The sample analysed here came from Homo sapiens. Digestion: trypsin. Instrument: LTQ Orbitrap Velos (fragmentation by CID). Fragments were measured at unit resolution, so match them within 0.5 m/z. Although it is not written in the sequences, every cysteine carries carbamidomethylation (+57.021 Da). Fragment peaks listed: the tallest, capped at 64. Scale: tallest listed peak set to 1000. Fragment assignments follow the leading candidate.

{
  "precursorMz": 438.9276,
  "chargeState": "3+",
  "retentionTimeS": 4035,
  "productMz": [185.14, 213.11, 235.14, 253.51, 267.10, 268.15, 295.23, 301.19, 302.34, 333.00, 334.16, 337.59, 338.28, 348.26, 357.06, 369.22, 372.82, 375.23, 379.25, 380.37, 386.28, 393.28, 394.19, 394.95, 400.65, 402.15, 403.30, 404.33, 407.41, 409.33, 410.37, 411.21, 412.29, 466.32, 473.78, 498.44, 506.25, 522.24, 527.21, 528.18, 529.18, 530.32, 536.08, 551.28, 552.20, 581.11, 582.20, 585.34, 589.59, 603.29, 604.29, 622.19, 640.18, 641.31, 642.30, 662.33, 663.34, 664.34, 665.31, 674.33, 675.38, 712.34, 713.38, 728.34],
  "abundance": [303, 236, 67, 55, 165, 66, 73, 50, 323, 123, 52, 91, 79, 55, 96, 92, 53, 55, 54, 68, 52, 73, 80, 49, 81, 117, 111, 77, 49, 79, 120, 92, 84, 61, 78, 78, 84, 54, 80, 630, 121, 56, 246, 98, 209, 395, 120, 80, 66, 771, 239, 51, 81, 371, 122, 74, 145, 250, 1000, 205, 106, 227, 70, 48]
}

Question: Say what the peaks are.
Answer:
* 369.22 = y3 +LTK[Label:13C(6)15N(2)]
* 185.14 = y3²⁺
* 506.25 = y4 +H
* 603.29 = y5 +P
* 302.34 = y5²⁺
* 674.33 = y6 +A
* 337.59 = y6²⁺
* 394.19 = y7²⁺ +L
* 528.18 = b4
* 641.31 = b5 +L
* 712.34 = b6 +A
* 473.78 = b8²⁺ +PH
* 581.11 = b10²⁺ +LT
* 585.34 = y5-H2O
* 529.18 = b4+i
* 604.29 = y5+i
* 642.30 = b5+i
* 675.38 = y6+i
* 713.38 = b6+i

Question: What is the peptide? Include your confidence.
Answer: {"R[Label:13C(6)15N(4)]FDVLAPHLTK[Label:13C(6)15N(2)]": "99%"}

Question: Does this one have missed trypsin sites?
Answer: Missed sites: 0.

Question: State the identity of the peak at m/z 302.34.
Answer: The ion y5²⁺ gives the peak at m/z 302.34; it corresponds to the last 5 residues (PHLTK), charge 2+.

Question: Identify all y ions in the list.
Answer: y3, y4, y5, y6 and y7.

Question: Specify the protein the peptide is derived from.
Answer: Unconventional myosin-XVIIIa (MYO18A, Q92614), residues 1124 to 1134.